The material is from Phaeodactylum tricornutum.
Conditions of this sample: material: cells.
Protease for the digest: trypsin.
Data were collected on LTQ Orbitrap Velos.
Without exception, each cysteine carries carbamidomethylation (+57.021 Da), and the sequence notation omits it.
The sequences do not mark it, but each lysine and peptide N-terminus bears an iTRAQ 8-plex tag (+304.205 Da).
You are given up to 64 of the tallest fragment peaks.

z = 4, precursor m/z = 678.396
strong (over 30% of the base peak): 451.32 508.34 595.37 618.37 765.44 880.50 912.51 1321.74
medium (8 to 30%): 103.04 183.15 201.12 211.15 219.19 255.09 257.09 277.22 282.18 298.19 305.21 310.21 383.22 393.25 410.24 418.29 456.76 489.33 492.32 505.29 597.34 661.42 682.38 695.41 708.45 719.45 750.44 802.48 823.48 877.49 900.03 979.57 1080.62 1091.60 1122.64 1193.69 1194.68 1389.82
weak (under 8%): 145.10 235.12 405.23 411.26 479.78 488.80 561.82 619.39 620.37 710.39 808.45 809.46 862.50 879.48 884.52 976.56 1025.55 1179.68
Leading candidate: IAQ[Deamidated]FFPLAQPLVTVGDLSGK
Assignment confidence: 0.99
Alternatives: nothing close
Modified residues: deamidation on Q3
Chemical formula: C113[13C]14H204N28[15N]2O34
Matched intensity: 71%
Bonds covered: 17 of 19
From protein: Protein translocase subunit SecA (secA, B7FNY2)
Protein positions: 796-815
Protein's organism: Phaeodactylum tricornutum
Order not fixed by the main ion series: P6-L7, P10-L11
Peak identities: b5 912.51, b4 765.44, y3 595.37, y2 508.34, y1 451.32, b3 618.37, y6 880.50, b9 1321.74, internal PLAQ 410.24, y8 1080.62, y15^2+ 900.03, internal PL 211.15, b1 418.29, b8 1193.69, internal PL-CO 183.15, internal VT 201.12, y11^2+ 695.41, y4 708.45, internal PLA 282.18, internal PLV 310.21, y7 979.57, b2 489.33, b7 1122.64, y11 1389.82, y12-H2O^2+ 750.44, y3^2+ 298.19, y5 823.48, internal PLAQPL 620.37, y9 1179.68